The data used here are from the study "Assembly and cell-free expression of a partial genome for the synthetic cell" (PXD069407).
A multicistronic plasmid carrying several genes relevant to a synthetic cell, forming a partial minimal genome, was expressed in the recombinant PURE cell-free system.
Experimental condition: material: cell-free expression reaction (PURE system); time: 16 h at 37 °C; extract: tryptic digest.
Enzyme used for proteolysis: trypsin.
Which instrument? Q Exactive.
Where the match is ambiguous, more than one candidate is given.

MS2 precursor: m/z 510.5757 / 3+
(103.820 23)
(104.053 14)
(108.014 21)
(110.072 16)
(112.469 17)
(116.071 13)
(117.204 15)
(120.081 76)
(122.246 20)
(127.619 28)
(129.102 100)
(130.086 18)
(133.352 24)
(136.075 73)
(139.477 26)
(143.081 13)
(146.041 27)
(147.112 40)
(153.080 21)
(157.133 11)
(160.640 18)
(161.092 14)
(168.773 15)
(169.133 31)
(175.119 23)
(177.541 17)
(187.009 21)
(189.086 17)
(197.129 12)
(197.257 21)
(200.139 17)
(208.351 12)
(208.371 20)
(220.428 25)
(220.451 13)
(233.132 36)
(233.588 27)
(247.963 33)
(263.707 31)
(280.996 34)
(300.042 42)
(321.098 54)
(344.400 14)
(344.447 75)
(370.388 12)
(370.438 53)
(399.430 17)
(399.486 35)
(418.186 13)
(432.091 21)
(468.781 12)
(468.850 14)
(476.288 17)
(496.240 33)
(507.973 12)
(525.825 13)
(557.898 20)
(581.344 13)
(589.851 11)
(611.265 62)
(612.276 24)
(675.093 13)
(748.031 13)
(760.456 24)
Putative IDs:
  TKEFADNLDSDFK (70%)
Neutral mass: 1528.705 Da
Assignments: {"147.112": "y1", "496.240": "y4", "611.265": "y5", "129.102": "y1-H2O", "130.086": "y1-NH3", "120.081": "immonium F"}